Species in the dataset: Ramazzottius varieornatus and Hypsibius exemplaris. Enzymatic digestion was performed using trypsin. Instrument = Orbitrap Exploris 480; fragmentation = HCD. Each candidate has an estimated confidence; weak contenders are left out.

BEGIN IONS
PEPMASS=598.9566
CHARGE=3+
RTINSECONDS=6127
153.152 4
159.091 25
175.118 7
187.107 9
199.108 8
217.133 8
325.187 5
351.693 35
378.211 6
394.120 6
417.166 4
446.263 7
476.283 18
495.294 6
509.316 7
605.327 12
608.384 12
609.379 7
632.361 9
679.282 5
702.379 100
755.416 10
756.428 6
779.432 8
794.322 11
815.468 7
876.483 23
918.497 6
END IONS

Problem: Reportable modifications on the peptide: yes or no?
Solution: No modifications to list.

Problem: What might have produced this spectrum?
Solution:
1) VSDVDYDWLPESTLR	secure, 99%

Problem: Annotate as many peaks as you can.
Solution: 175.118 y1; 476.283 y4; 605.327 y5; 702.379 y6; 351.693 y6++; 815.468 y7; 187.107 b2; 679.282 b6; 794.322 b7; 159.091 Imm-W
Likely also present: IPQVAVM(ox)YPFSVGELK/3 at m/z 598.65, with 446.263 y4; 632.361 y6; 755.416 b7; 779.432 y7; 876.483 y8